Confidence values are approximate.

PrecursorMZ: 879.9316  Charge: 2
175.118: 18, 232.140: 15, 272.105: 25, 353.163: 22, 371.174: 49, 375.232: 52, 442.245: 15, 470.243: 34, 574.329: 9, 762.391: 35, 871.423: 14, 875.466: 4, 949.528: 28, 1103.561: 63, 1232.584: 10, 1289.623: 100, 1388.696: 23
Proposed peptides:
#1 C[Pyro-carbamidomethyl]KVVGEGGNLGMTQLGR - 75%
Marked peaks:
- y1, 175.118
- y2, 232.140
- b2, 272.105
- b3-H2O, 353.163
- b3, 371.174
- a4, 442.245
- b4, 470.243
- y5, 574.329
- y7, 762.391
- precursor-NH3²⁺, 871.423
- y11, 1103.561
- y13, 1289.623
- y14, 1388.696

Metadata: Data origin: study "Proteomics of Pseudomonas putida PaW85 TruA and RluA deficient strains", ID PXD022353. The specimen is from Pseudomonas putida KT2440. Digested with trypsin. Data acquired on LTQ Orbitrap XL.